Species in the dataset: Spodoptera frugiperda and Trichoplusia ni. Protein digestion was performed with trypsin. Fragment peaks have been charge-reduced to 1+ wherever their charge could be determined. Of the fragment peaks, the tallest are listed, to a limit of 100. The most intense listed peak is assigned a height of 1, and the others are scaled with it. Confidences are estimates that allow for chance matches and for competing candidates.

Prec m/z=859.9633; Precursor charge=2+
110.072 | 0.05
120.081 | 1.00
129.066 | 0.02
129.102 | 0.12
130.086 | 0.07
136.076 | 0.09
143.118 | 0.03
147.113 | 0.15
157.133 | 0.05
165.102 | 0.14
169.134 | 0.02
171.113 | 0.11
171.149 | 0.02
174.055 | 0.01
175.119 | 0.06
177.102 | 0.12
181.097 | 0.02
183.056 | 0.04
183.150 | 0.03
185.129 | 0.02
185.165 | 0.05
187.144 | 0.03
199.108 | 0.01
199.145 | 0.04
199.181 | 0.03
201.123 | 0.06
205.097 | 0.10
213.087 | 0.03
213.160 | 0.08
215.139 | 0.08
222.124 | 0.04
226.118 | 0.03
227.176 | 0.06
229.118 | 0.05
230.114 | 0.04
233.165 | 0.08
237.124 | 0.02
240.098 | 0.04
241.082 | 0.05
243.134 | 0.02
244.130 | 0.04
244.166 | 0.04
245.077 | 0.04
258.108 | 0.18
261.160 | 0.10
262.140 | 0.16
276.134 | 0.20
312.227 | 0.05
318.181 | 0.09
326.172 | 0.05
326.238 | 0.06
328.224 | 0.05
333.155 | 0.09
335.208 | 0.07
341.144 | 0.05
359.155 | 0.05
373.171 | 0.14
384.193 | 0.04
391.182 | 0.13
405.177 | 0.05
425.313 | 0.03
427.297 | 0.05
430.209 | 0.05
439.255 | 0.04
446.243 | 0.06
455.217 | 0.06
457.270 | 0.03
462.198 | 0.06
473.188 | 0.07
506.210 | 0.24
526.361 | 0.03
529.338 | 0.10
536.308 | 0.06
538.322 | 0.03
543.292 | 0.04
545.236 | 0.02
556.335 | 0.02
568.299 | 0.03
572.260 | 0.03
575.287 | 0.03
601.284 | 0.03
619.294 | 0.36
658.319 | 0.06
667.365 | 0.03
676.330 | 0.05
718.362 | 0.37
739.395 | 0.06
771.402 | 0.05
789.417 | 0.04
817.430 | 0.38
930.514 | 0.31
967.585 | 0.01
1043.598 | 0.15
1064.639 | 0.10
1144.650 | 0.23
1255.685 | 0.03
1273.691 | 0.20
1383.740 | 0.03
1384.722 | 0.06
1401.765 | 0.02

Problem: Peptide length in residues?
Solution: Length: 15 residues.

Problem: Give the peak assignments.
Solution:
120.081 imm F
129.102 y1-H2O
130.086 y1-NH3
143.118 a2
147.113 y1
171.113 b2
171.149 VV-CO internal
177.102 GF-CO internal
185.165 IV-CO internal
187.144 TL-CO internal
199.145 VV internal
199.181 LI-CO internal
201.123 LD-CO internal
205.097 GF internal
213.160 IV internal
215.139 TL internal
227.176 LI internal
229.118 LD internal
230.114 QE-CO internal
240.098 QE-H2O internal
244.130 y2-H2O
245.077 DE internal
258.108 QE internal
262.140 y2
276.134 FQ internal
312.227 IVV internal
318.181 b3
328.224 TLI internal
333.155 GFQ internal
341.144 QET-H2O internal
359.155 QET internal
373.171 y3-H2O
391.182 y3
405.177 FQE internal
425.313 LIVV internal
446.243 b4
462.198 GFQE internal
473.188 LDED internal
506.210 y4
575.287 b5
601.284 y5-H2O
619.294 y5
658.319 b6-H2O
676.330 b6
718.362 y6
771.402 b7-H2O
789.417 b7
817.430 y7
930.514 y8
1043.598 y9
1144.650 y10
1255.685 y11-H2O
1273.691 y11
1383.740 y12-H2O
1384.722 y12-NH3

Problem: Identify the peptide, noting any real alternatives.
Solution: IGFQETLIVVLDEDK, 0.99

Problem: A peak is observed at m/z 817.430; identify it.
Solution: Assignment for m/z 817.430: y7, i.e. the last 7 residues (VVLDEDK), charge 1+.